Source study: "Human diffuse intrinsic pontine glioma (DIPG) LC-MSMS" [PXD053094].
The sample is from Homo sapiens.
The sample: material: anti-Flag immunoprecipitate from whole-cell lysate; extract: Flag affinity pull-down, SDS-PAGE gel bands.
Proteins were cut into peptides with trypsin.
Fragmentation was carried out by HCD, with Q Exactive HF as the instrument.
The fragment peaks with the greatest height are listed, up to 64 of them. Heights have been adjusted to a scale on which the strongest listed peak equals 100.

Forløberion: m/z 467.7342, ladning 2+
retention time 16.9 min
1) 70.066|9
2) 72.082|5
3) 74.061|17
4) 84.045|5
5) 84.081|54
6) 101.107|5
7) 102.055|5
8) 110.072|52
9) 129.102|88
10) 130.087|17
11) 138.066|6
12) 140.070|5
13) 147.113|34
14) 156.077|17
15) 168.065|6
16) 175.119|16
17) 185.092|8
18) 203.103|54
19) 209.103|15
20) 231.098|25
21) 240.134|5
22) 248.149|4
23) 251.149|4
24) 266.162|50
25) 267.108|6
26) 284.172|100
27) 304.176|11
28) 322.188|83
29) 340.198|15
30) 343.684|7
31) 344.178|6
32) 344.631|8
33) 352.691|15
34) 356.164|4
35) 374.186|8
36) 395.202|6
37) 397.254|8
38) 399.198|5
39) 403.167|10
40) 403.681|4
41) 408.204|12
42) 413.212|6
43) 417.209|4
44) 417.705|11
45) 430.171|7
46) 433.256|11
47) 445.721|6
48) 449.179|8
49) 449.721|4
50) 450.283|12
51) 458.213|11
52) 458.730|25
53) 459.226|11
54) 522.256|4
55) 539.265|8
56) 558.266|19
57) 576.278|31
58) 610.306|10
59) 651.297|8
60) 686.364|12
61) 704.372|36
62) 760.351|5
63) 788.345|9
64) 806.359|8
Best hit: TEKYEHK
Confidence in the match: firm, 99%
Mods: none
Calculated monoisotopic mass: 933.4556 Da
Share of listed intensity explained: 67%
Protein's organism: Homo sapiens
Neutral mass: 933.454 Da
Marked peaks:
1) 70.066|9 unknown
2) 72.082|5 unknown
3) 74.061|17 a1
4) 84.045|5 imm(E-18)
5) 84.081|54 imm(K-17)
6) 101.107|5 imm(K)
7) 102.055|5 imm(E)
8) 110.072|52 imm(H)
9) 129.102|88 y1-18
10) 130.087|17 y1-17
11) 138.066|6 unknown
12) 140.070|5 unknown
13) 147.113|34 y1
14) 156.077|17 unknown
15) 168.065|6 unknown
16) 175.119|16 unknown
17) 185.092|8 unknown
18) 203.103|54 a2
19) 209.103|15 unknown
20) 231.098|25 b2
21) 240.134|5 unknown
22) 248.149|4 unknown
23) 251.149|4 unknown
24) 266.162|50 y2-18
25) 267.108|6 int EH
26) 284.172|100 y2
27) 304.176|11 unknown
28) 322.188|83 unknown
29) 340.198|15 unknown
30) 343.684|7 y5-18(2+)
31) 344.178|6 y5-17(2+)
32) 344.631|8 unknown
33) 352.691|15 y5(2+)
34) 356.164|4 unknown
35) 374.186|8 unknown
36) 395.202|6 y3-18
37) 397.254|8 unknown
38) 399.198|5 unknown
39) 403.167|10 unknown
40) 403.681|4 unknown
41) 408.204|12 y6-18(2+)
42) 413.212|6 y3
43) 417.209|4 y6(2+)
44) 417.705|11 unknown
45) 430.171|7 int YEH
46) 433.256|11 unknown
47) 445.721|6 unknown
48) 449.179|8 unknown
49) 449.721|4 unknown
50) 450.283|12 unknown
51) 458.213|11 unknown
52) 458.730|25 p-18(2+)
53) 459.226|11 p-17(2+)
54) 522.256|4 b4
55) 539.265|8 unknown
56) 558.266|19 y4-18
57) 576.278|31 y4
58) 610.306|10 unknown
59) 651.297|8 b5
60) 686.364|12 y5-18
61) 704.372|36 y5
62) 760.351|5 unknown
63) 788.345|9 unknown
64) 806.359|8 unknown